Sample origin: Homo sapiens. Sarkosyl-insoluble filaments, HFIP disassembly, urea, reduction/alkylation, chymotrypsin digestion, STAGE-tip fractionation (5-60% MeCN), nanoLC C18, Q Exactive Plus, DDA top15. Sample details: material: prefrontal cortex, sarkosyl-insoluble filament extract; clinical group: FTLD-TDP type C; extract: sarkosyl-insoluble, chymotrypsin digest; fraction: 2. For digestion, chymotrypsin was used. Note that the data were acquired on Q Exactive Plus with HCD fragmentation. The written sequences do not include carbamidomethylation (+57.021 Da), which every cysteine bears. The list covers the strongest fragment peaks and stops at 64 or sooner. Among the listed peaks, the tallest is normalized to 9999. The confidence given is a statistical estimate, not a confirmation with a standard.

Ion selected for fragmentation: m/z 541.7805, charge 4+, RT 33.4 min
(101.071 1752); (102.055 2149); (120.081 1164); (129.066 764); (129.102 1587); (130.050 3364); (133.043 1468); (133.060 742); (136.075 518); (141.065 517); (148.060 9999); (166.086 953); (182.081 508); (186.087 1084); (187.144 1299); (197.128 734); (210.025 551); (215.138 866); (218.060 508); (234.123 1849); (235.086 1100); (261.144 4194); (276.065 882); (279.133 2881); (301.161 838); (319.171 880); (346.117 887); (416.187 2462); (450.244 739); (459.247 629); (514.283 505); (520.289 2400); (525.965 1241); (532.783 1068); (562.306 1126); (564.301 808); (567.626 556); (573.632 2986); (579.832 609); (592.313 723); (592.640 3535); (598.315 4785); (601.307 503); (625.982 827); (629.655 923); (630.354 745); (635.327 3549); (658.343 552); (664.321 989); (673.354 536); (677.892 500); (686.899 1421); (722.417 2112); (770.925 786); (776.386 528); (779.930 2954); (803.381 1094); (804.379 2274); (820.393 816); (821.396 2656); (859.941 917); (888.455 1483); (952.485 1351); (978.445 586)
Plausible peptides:
1. GSRN[Deamidated]GKTSKKITIADCGQLE, 95%
PTMs: deamidation on N4
Calculated mass: 2163.0954 Da
Precursor mass error: -1.1 ppm
Intensity explained: 62%
Neutral mass: 2163.093 Da
Ions assigned: 101.071: Imm-Q, 102.055: Imm-E, 130.050: y1-H2O, 133.043: Imm-C(cam), 148.060: y1, 186.087: GQ internal, 187.144: IT-CO internal, 197.128: IT-H2O internal, 215.138: IT internal, 218.060: CG internal, 261.144: y2, 276.065: DC internal, 301.161: b3, 346.117: CGQ internal, 416.187: b4, 459.247: b9++, 514.283: b10-H2O++, 520.289: b15+++, 573.632: b16+++, 579.832: b11++, 592.640: b17+++, 601.307: b6, 630.354: b12++, 635.327: b18+++, 677.892: b13-H2O++, 686.899: b13++, 722.417: b14++, 770.925: b15-H2O++, 779.930: b15++, 859.941: b16++, 888.455: b17++, 952.485: b18++